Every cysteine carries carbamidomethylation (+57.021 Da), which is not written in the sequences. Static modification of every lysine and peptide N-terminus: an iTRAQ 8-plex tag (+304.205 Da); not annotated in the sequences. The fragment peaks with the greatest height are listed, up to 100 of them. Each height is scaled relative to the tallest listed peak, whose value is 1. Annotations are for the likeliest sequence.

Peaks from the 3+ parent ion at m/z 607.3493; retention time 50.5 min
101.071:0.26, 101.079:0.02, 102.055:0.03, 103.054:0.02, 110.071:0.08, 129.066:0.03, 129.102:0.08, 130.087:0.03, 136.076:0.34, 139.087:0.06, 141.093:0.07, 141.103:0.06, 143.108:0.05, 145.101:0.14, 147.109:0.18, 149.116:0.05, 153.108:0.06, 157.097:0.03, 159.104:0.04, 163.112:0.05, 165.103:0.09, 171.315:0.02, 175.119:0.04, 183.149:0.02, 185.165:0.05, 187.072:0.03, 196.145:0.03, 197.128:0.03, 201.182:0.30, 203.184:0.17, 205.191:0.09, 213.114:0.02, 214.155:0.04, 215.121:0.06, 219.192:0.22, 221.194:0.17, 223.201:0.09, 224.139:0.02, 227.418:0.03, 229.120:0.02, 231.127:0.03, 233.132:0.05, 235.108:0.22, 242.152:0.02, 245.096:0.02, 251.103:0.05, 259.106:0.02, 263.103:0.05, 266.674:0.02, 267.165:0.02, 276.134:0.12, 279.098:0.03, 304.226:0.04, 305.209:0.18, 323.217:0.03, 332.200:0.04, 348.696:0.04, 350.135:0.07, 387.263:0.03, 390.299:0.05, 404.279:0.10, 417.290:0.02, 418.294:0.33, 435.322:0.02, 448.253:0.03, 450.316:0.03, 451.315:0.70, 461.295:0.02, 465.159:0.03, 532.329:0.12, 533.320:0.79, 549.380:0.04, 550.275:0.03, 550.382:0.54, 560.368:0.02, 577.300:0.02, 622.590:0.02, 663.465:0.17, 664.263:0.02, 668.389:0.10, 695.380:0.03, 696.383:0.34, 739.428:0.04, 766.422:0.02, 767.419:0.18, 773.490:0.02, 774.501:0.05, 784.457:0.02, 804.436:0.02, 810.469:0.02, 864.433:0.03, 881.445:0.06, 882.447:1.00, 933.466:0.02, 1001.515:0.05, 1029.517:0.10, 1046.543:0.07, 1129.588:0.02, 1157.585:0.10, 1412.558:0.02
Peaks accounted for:
y1	451.315
y2	550.382
y3	663.465
b1	418.294
b2	533.320
b3	696.383
b4	767.419
b5	882.447
b6	1029.517
y4-NH3	774.501
b5-H2O	864.433
a1	390.299
a3	668.389
a4	739.428
a6	1001.515
int. AD	187.072
int. YA	235.108
int. DF	263.103
int. FQ	276.134
int. DYA	350.135
int. DYAD	465.159
immonium Q	101.071
immonium Y	136.076
cleaved tag	305.209
Likeliest peptide: LDYADFQIVK
P(correct): 0.99
Mass error: -4.4 ppm
Matched intensity: 59%
Backbone bonds with an ion: 9 of 9
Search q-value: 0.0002
Observed mass: 1819.026 Da

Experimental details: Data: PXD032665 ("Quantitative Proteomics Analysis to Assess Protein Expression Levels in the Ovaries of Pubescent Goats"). organism=Capra hircus. Sample conditions: strain: Anhui white goat; material: ovary; itraq mix: prepubertal and pubertal ovaries. Digest: trypsin. The instrument was Q Exactive HF.